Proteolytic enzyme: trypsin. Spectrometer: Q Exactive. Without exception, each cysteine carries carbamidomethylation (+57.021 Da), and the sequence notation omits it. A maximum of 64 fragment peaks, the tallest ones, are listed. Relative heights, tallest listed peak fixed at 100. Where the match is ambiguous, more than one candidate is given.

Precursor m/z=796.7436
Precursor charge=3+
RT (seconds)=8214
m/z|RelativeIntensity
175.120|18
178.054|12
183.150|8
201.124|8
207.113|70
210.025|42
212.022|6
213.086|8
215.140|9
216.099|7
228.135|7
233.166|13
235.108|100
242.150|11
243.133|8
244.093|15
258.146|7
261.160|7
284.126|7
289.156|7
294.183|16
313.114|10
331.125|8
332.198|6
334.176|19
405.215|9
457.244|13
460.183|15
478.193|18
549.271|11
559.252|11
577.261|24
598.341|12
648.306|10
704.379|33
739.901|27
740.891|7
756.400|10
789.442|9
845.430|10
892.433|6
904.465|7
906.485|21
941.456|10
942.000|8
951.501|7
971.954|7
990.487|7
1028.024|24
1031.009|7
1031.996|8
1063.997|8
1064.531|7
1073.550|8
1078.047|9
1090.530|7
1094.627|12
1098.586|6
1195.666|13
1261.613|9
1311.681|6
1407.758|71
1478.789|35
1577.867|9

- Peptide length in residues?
  22 amino acid residues.

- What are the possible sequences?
  YAVN[+0.9840]GASFVAPDTPLKLADYFK
Assignment confidence: 95%

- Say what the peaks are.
  294.18 = y2; 457.24 = y3; 756.40 = y6; 1094.63 = y9; 1195.67 = y10; 598.34 = y10 2+; 1407.76 = y12; 704.38 = y12 2+; 1478.79 = y13; 739.90 = y13 2+; 1577.87 = y14; 789.44 = y14 2+; 906.49 = y16 2+; 942.00 = y17 2+; 1028.02 = y19 2+; 235.11 = b2; 334.18 = b3; 577.26 = b6; 559.25 = b6-H2O; 892.43 = b9-H2O; 207.11 = a2; 549.27 = a6; 213.09 = internal-PD; 216.10 = internal-GAS; 244.09 = internal-N[+0.9840]GA; 284.13 = internal-APD; 331.13 = internal-N[+0.9840]GAS; 405.22 = internal-ASFV

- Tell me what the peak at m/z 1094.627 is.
  What appears at m/z 1094.627 is y9, namely the last 9 residues (PLKLADYFK), charge 1+.

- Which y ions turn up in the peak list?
  y2, y3, y6, y9, y10, y12, y13, y14, y16, y17 and y19.